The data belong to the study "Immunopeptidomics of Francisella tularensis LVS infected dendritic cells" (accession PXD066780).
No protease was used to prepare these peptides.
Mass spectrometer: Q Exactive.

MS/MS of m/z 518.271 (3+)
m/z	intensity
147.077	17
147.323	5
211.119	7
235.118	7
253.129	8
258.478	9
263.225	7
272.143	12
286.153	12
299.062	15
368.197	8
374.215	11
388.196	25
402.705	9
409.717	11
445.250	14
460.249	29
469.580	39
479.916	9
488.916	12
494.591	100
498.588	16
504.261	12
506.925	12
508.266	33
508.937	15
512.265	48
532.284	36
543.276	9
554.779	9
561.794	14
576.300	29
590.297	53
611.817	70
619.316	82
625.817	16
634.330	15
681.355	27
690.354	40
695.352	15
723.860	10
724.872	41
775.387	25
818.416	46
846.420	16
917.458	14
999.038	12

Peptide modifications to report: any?
Modifications to report: none.

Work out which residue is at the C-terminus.
A, that is, alanine.

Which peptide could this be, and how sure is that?
SSRTFRGAASSAARGA
Certainty: 99%

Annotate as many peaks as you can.
- y2, 147.08
- y4, 374.22
- y5, 445.25
- y6, 532.28
- y7, 619.32
- y8, 690.35
- y10, 818.42
- y13 2+, 611.82
- y14 3+, 460.25
- b6 2+, 368.20
- b11 2+, 554.78
- b12 2+, 590.30
- b13 2+, 625.82
- y3-NH3, 286.15
- y14-NH3 2+, 681.36
- y15-NH3 2+, 724.87
- b7-NH3, 775.39
- b7-NH3 2+, 388.20
- b8-NH3, 846.42
- b9-NH3, 917.46
- b14-NH3 2+, 695.35
- b15-NH3 2+, 723.86
- p-H2O 3+, 512.27